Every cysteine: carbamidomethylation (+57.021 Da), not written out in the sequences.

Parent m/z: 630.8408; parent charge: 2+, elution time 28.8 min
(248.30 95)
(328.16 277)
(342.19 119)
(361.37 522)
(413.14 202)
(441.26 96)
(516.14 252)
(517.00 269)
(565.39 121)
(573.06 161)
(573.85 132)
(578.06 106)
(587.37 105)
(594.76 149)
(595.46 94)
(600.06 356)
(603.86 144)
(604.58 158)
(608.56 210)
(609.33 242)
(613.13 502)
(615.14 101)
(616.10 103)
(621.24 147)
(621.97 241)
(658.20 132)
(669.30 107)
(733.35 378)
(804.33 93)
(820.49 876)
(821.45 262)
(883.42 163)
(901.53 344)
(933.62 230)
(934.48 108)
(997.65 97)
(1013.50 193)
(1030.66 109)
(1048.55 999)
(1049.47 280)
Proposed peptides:
- VLDLSENEITK, 0.99
PTMs: none
Molecular formula: C54H93N13O21
Matched intensity: 54%
Cleavages seen: 7 of 10
Protein's organism: Trypanosoma brucei
Observed mass: 1259.667 Da
Order not fixed by the main ion series: V1-L2, N7-E8, T10-K11
Peaks accounted for: 248.30: y(2) +TK, 361.37: y(3) +I, 604.58: y(5) +NE, 733.35: y(6) +E, 820.49: y(7) +S, 933.62: y(8) +L, 1048.55: y(9) +D, 328.16: b(3) +VLD, 441.26: b(4) +L, 1013.50: b(9), 587.37: y(5)-NH3, 883.42: b(8)-NH3, 621.97: precursor-H2O^2, 821.45: y(7) 13C, 934.48: y(8) 13C, 1049.47: y(9) 13C

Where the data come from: The analysed material came from Trypanosoma brucei. Digestion of the proteins employed trypsin. The spectra come from LTQ Orbitrap, and fragmentation was by CID. MS2 resolution: low (0.5 m/z tolerance).